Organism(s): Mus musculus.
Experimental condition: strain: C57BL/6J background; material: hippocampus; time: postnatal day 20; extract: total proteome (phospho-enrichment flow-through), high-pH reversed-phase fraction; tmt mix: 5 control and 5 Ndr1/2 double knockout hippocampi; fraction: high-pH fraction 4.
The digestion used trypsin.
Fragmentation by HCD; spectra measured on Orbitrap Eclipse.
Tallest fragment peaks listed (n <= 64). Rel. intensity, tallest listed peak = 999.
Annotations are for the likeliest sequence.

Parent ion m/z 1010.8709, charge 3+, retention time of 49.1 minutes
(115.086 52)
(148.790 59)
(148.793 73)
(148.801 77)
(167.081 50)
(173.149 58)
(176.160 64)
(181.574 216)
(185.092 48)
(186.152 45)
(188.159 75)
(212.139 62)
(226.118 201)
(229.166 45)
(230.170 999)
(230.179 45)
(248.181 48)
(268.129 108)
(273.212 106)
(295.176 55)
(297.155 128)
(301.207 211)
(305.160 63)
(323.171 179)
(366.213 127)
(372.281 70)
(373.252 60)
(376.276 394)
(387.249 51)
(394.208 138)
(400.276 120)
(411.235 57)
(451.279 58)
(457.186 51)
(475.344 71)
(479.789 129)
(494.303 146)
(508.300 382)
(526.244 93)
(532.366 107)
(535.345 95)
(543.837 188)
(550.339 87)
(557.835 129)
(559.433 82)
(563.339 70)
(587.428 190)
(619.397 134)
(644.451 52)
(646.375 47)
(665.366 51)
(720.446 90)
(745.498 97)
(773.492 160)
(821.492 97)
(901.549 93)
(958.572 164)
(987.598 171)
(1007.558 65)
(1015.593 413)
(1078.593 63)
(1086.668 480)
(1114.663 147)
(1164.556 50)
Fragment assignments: 230.170 = intact tag; 1086.668 = a7; 1015.593 = b6; 376.276 = y1; 508.300 = b6^2; 587.428 = b1; 323.171 = internal PPQ; 987.598 = a6; 958.572 = b5; 773.492 = b3; 1114.663 = b7; 394.208 = internal PPQA; 619.397 = y4; 479.789 = b5^2; 557.835 = b7^2; 297.155 = internal PQA; 532.366 = y3; 821.492 = y6; 745.498 = a3; 901.549 = b4; 720.446 = y5; 559.433 = a1; 475.344 = y2; 1007.558 = y8; 1078.593 = y9; 451.279 = b4^2; 644.451 = b2; 387.249 = b3^2; 457.186 = internal PQAC[+57.0215]; 646.375 = b9-NH3^2
Candidates:
1) [+229.1629]-K[+229.1629]GEQGGVPPQAC[+57.0215]PSTAGETTSGVK[+229.1629] (prob. 99%)
PTMs: a TMT 6/10/11-plex tag on the N-terminus, a TMT 6/10/11-plex tag on K1, carbamidomethylation on C12 and a TMT 6/10/11-plex tag on K24 | Elemental formula: C120[13C]12H219N32[15N]3O43S | Calculated mass: 3029.6060 Da | From protein: Translation initiation factor eIF2B subunit delta (Eif2b4, Q61749) | Location: 119-142 | Neutral mass: 3029.591 Da | Stretches of unproven order: P8-T15, G17-E18